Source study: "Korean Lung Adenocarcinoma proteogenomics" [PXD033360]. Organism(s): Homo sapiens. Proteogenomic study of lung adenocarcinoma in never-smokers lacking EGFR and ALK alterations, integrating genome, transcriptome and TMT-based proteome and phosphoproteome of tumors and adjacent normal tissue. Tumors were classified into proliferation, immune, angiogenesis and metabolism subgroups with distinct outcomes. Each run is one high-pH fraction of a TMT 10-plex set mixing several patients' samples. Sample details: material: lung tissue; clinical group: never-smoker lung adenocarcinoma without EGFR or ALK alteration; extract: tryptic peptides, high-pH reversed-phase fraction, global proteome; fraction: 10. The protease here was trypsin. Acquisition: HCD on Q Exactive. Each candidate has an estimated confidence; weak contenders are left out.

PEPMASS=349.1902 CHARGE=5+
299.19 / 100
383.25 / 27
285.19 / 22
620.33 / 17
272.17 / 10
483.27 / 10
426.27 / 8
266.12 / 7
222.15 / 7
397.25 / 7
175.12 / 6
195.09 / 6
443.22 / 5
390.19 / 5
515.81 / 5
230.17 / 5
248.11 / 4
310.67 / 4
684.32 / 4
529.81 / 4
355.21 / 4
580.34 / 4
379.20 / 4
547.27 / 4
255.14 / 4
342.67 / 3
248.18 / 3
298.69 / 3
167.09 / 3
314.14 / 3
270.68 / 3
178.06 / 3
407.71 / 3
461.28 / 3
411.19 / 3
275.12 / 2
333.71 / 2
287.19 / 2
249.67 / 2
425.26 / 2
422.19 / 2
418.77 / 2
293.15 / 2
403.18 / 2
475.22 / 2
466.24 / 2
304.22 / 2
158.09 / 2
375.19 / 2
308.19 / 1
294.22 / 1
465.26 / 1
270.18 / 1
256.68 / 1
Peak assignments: 299.19 b4++, 620.33 y5-CH4SO, 272.17 y2, 483.27 y4-CH4SO, 426.27 b2-NH3, 266.12 HQ internal, 222.15 b2++, 397.25 b6++, 175.12 y1, 195.09 GH internal, 443.22 y8-CH4SO++, 230.17 tag ion, 310.67 y5-CH4SO++, 684.32 y5, 529.81 b9++, 355.21 y3-CH4SO, 580.34 b4-NH3, 379.20 y6-CH4SO++, 547.27 y4, 255.14 y2-NH3, 342.67 y5++, 167.09 GH-CO internal, 270.68 b3++, 461.28 b8++, 411.19 y6++, 275.12 HH internal, 287.19 b1, 403.18 HHQ internal, 475.22 y8++, 158.09 y1-NH3
First choice: [TMT6plex]-GRPGPVAGHHQM[Oxidation]PR
Probability: 99%
Modified residues: a TMT 6/10/11-plex tag on the N-terminus and oxidation on M12; Elemental formula: C71[13C]4H121N26[15N]O19S; Calculated mass: 1740.9157 Da; Mass error: -0.6 ppm; Explained intensity: 70%; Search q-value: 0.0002; From protein: Protein transport protein Sec31A (SEC31A, O94979); Protein positions: 812-825; Protein's organism: Homo sapiens; Order not fixed by the main ion series: P5-V6, A7-G8, Q11-M12